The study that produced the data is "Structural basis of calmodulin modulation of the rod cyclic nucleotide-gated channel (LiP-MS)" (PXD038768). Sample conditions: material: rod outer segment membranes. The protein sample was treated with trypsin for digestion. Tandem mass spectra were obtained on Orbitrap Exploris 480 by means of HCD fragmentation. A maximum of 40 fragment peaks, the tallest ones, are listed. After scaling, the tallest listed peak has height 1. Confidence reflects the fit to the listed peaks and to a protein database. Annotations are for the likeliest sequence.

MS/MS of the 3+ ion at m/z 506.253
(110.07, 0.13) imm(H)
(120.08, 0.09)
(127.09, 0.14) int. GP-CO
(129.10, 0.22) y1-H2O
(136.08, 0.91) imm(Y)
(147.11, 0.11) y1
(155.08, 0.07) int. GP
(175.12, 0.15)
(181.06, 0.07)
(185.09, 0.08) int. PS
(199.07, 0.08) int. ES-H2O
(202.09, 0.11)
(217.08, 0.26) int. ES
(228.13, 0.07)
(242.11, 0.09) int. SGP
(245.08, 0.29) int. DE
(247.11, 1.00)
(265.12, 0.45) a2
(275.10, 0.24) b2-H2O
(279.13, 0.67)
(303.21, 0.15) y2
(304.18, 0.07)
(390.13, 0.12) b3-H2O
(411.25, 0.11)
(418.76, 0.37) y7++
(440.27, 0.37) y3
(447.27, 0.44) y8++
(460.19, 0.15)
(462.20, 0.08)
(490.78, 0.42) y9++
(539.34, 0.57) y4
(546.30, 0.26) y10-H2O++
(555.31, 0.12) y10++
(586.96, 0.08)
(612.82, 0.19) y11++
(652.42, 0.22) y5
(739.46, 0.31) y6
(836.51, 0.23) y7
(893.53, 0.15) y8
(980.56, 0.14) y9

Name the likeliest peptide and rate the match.
EYDESGPSIVHRK, probability 0.99

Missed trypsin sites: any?
Count: 1. Location: after R12.